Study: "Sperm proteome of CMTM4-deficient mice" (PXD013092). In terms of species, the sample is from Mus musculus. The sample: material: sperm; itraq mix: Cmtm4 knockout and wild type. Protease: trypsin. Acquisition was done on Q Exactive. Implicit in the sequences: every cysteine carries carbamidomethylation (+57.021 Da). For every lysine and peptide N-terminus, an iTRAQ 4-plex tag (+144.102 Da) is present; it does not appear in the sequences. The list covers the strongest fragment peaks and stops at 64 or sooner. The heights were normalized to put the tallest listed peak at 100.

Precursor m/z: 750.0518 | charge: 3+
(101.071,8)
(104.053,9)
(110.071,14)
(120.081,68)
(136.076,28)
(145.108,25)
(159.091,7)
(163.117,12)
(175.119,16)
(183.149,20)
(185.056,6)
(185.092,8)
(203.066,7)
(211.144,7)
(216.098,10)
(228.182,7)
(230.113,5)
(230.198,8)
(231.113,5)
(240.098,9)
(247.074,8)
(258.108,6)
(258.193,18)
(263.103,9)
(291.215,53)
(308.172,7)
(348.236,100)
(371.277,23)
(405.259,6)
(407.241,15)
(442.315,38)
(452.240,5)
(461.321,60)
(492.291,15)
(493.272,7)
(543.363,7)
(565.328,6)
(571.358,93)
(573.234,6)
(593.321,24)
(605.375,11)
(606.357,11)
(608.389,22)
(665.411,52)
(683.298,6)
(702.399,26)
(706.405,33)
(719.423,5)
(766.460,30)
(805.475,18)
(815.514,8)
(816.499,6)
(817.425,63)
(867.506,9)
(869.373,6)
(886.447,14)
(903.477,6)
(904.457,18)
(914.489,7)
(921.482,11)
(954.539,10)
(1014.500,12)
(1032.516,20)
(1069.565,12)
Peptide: LLAEMDSQFDSTTGFLGK (prob. 99%)
PTMs: only the fixed ones
Formula: C94[13C]6H158N22[15N]2O32S
Monoisotopic mass: 2247.1337 Da
Precursor mass error: -0.0 ppm
Share of listed intensity explained: 70%
Backbone bonds with an ion: 17 of 17
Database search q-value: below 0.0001
Species: Mus musculus
Labelled peaks:
| m/z | ion |
|---|---|
| 348.24 | y2 |
| 571.36 | b4 |
| 120.08 | F immonium |
| 817.43 | b6 |
| 461.32 | y3 |
| 291.22 | y1 |
| 665.41 | y5 |
| 442.32 | b3 |
| 766.46 | y6 |
| 702.40 | b5 |
| 145.11 | tag ion |
| 371.28 | b2 |
| 608.39 | y4 |
| 1032.52 | b8 |
| 258.19 | b1 |
| 904.46 | b7 |
| 886.45 | b7-H2O |
| 1014.50 | b8-H2O |
| 1069.57 | y9 |
| 216.10 | internal SQ |
| 954.54 | y8 |
| 104.05 | M immonium |
| 263.10 | internal FD |
| 867.51 | y7 |
| 101.07 | Q immonium |
| 230.20 | a1 |
| 247.07 | internal MD |
| 543.36 | a4 |
| 203.07 | internal DS |
| 185.06 | internal DS-H2O |